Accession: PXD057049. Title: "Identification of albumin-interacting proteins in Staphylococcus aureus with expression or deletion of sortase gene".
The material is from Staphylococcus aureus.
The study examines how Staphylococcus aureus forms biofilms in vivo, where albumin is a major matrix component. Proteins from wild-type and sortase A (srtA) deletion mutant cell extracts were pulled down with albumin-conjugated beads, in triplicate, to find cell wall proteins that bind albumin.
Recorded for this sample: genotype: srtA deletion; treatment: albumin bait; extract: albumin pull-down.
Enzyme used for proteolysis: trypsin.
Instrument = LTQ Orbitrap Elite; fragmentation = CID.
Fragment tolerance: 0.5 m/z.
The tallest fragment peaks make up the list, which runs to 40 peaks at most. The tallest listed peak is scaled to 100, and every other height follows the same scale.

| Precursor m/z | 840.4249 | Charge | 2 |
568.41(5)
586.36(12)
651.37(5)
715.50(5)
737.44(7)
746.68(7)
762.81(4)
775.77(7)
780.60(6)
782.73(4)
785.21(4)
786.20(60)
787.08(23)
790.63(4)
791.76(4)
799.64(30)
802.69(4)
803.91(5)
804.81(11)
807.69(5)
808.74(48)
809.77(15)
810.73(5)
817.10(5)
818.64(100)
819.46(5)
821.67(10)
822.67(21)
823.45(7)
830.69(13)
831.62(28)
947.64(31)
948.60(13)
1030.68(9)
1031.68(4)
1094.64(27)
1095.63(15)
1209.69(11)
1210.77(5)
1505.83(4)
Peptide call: EKNVDM[Oxidation]PITNALYR
Estimated probability: 99%
Other candidates: none found
Modified residues: oxidation on M6
Error: +0.2 ppm
Matched intensity: 28%
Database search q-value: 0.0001
Protein: Glycerol-3-phosphate dehydrogenase [NAD(P)+] (gpsA, P64190)
Position in protein: 296-309
Organism: Staphylococcus aureus
Measured neutral mass: 1678.835 Da
Residues whose order the peaks leave open: E1-V4, P7-I8, T9-Y13
Peaks accounted for: 568.41 b5-H2O, 586.36 b5, 715.50 b6-H2O, 737.44 y6, 831.62 precursor-H2O^2, 947.64 y8, 948.60 y8 iso1, 1094.64 y9, 1095.63 y9 iso1, 1209.69 y10, 1210.77 y10 iso1, 1505.83 b13